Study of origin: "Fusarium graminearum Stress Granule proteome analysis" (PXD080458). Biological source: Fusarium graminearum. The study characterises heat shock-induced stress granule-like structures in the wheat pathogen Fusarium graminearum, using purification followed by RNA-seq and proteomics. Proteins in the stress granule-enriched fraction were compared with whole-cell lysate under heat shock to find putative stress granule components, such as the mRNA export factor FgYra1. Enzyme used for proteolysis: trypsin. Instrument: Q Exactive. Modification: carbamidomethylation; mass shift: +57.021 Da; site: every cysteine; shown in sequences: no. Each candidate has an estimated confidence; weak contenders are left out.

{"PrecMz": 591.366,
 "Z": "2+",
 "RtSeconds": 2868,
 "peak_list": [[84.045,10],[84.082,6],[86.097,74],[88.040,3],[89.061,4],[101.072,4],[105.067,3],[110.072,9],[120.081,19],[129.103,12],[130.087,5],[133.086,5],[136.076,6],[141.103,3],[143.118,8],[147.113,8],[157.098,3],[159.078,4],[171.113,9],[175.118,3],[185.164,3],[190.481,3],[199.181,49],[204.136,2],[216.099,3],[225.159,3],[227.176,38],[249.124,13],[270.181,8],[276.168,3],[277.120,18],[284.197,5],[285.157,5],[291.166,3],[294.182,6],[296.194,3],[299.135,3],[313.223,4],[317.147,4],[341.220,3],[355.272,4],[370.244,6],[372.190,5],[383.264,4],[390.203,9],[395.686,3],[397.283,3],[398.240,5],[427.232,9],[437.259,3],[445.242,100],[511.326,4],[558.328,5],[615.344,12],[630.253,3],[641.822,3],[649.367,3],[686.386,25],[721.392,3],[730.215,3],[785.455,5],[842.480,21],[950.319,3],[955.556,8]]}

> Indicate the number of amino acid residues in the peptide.
13 residues.

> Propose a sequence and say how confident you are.
1) LLIGVAGIPGSGK, 99%

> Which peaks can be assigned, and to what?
{"147.11": "y1", "204.14": "y2", "291.17": "y3", "445.24": "y5", "558.33": "y6", "615.34": "y7", "686.39": "y8", "785.46": "y9", "842.48": "y10", "955.56": "y11", "227.18": "b2", "397.28": "b4", "129.10": "y1-H2O", "130.09": "y1-NH3", "427.23": "y5-H2O", "199.18": "a2", "143.12": "internal-IG-CO", "157.10": "internal-GV", "171.11": "internal-IG", "270.18": "internal-IGV", "284.20": "internal-LIG", "285.16": "internal-GVAG", "299.14": "internal-PGSG", "341.22": "internal-IGVA", "383.26": "internal-LIGV", "84.08": "imm. K-NH3", "86.10": "imm. L/I"}

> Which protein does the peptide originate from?
Phosphoribulokinase/uridine kinase domain-containing protein (FUG_LOCUS34965, A0A2H3FVS9, Gibberella zeae), residues 25 to 37.

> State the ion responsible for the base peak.
The peak at m/z 445.242 is assigned to y5, which represents the last 5 residues (PGSGK), charge 1+.

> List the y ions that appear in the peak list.
y1, y2, y3, y5, y6, y7, y8, y9, y10 and y11.

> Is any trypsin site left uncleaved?
The peptide contains none.